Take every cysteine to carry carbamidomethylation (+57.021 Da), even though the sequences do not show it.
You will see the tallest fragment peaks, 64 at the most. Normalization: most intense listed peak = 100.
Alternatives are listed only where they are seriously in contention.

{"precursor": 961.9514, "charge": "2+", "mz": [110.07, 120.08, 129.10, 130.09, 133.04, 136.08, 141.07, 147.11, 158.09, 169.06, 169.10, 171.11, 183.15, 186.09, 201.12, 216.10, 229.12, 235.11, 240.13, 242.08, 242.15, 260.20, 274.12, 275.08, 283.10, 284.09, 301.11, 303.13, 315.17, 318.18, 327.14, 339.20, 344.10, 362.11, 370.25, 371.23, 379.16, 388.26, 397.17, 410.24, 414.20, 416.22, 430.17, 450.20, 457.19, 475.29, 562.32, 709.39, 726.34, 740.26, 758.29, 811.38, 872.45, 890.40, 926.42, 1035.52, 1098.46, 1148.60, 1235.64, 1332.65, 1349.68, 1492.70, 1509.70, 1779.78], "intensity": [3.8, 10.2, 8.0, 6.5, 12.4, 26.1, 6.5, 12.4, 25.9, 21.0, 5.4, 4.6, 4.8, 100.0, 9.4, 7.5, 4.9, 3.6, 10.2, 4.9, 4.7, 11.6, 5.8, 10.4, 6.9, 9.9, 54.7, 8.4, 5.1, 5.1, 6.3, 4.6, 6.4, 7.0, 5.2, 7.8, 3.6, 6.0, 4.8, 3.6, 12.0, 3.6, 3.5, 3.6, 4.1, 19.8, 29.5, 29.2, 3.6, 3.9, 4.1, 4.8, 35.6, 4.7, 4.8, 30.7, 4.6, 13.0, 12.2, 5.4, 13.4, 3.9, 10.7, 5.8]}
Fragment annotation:
- 120.08: imm. F
- 129.10: y1-H2O
- 130.09: y1-NH3
- 133.04: imm. C(cam)
- 136.08: imm. Y
- 147.11: y1
- 158.09: a2
- 169.06: b2-NH3
- 186.09: b2
- 201.12: int(SL)
- 216.10: int(SQ)
- 229.12: int(DL)
- 235.11: int(FS)
- 242.15: int(QI)
- 260.20: y2
- 274.12: int(LC)
- 275.08: int(CN)
- 283.10: b3-H2O
- 284.09: b3-NH3
- 301.11: b3
- 303.13: int(SSQ)
- 315.17: int(NSL)
- 327.14: int(YY)
- 344.10: int(CNS-H2O)
- 362.11: int(CNS)
- 370.25: y3-H2O
- 371.23: y3-NH3
- 388.26: y3
- 397.17: b4-NH3
- 414.20: b4
- 416.22: int(SSQI)
- 450.20: int(FSSQ)
- 475.29: y4
- 562.32: y5
- 709.39: y6
- 872.45: y7
- 1035.52: y8
- 1148.60: y9
- 1235.64: y10
- 1332.65: y11-NH3
- 1349.68: y11
- 1509.70: y12
Possible identities:
* NADLCNSLYYFSSQIK (confidence 0.99)
Molecular formula: C85H127N21O28S
Precursor error: +0.1 ppm
Bonds covered: 14 of 15

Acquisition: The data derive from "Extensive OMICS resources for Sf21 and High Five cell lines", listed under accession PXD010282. Organisms in this study: Spodoptera frugiperda and Trichoplusia ni. Conditions of this sample: strain: Sf21; material: cells; extract: tryptic peptides, high pH reversed-phase prefractionated; method: MaxQuant Andromeda peak list, HCD FTMS. The enzyme used for digestion was trypsin. The peak lists were processed by MaxQuant, which moves fragments of known charge to their 1+ m/z.